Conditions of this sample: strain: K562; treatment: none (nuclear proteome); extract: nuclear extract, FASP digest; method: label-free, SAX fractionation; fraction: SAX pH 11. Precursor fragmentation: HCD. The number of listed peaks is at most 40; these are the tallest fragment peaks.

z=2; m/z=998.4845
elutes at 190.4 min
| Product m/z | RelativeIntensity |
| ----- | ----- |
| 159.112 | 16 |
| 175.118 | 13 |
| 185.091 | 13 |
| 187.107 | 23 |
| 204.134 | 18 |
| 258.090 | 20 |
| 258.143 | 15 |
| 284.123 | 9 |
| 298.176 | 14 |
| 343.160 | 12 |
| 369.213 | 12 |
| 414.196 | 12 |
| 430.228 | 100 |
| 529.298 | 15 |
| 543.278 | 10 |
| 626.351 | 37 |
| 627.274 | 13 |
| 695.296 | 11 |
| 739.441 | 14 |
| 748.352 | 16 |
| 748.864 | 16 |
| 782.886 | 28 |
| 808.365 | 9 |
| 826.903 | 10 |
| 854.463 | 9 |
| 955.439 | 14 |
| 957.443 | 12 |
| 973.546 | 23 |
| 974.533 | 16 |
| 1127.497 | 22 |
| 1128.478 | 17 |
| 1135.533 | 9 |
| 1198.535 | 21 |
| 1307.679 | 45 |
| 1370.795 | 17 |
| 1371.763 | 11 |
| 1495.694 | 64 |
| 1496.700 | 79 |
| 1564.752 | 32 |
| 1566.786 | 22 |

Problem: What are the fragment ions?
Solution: 159.112 [a2], 185.091 [internal-SP], 187.107 [b2], 204.134 [y2], 258.090 [internal-PC[Carbamidomethyl]], 258.143 [b3], 284.123 [internal-PEG], 343.160 [internal-ASSP], 414.196 [b5-H2O], 430.228 [y4], 529.298 [y5], 626.351 [y6], 739.441 [y7], 782.886 [y14++], 854.463 [y8], 1307.679 [y12], 1564.752 [y14]

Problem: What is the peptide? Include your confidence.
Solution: {"SVASSPC[Carbamidomethyl]PNELDLPVPEGK": "high, 99%"}

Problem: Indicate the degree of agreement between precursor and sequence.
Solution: Using the theoretical m/z of 998.4882, one obtains an error of -3.7 ppm.

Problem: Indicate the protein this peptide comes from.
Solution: Zinc finger CCHC domain-containing protein 8 (ZCCHC8, Q6NZY4), residues 553 to 571.